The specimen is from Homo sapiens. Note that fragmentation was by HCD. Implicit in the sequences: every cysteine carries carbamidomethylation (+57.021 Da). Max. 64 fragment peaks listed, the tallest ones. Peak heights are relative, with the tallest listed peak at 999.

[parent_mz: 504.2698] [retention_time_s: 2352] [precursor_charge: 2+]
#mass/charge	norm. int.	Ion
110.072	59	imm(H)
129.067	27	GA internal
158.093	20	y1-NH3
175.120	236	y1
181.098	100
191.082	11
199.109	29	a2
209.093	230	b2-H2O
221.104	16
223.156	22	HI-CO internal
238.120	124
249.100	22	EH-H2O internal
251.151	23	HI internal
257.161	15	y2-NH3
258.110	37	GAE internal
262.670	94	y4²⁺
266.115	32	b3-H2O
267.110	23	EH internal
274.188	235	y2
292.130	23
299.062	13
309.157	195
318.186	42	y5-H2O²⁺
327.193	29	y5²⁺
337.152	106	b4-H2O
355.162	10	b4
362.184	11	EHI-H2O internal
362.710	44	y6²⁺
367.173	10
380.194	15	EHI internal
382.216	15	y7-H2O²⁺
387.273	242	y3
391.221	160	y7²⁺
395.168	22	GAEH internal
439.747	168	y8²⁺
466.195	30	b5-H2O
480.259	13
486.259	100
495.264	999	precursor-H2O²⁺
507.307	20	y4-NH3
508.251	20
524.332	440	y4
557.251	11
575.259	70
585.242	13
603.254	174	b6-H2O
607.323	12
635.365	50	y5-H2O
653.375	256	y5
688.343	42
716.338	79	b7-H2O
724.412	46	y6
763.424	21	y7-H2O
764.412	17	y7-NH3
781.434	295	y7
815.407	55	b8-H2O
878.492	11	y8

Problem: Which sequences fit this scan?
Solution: EPGAEHIVR - secure

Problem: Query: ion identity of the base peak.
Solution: The identity of the m/z 495.264 peak is precursor-H2O²⁺: the whole peptide after loss of water.

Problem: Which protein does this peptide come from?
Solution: Neural cell adhesion molecule L1-like protein (CHL1, O00533), residues 1038 to 1046.